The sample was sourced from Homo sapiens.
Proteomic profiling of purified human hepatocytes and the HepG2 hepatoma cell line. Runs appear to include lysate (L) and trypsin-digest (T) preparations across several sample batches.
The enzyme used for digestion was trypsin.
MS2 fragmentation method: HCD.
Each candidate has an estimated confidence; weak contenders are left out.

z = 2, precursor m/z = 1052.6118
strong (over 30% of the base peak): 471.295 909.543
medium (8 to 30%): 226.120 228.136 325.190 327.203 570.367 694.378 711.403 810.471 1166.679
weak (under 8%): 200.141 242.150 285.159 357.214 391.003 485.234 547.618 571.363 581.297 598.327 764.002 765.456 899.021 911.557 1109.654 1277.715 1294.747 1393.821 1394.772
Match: LNVAAELVQGTVPLEVPQVK
Assignment confidence: confident
PTMs: none
Molecular formula: C95H162N24O29
Calculated mass: 2103.1940 Da
Precursor mass error: +7.2 ppm
Bonds covered: 10 of 19
From protein: Cell death regulator Aven (AVEN, Q9NQS1)
Protein positions: 196-215
Protein's organism: Homo sapiens
Neutral mass: 2103.209 Da
Residues the ladder does not order: L1-N2, A4-E6, T11-V12, P13-E15, P17-K20
Fragment assignments: 471.295 [y(4)] | 570.367 [y(5)] | 909.543 [y(8)] | 1109.654 [y(10)] | 1166.679 [y(11)] | 1294.747 [y(12)] | 1393.821 [y(13)] | 228.136 [b(2)] | 327.203 [b(3)] | 598.327 [b(6)] | 711.403 [b(7)] | 810.471 [b(8)] | 357.214 [y(3)-17] | 1277.715 [y(12)-17] | 581.297 [b(6)-17] | 694.378 [b(7)-17] | 200.141 [a(2)] | 226.120 [int PQ] | 242.150 [int VAA] | 285.159 [int NVA] | 325.190 [int VPQ]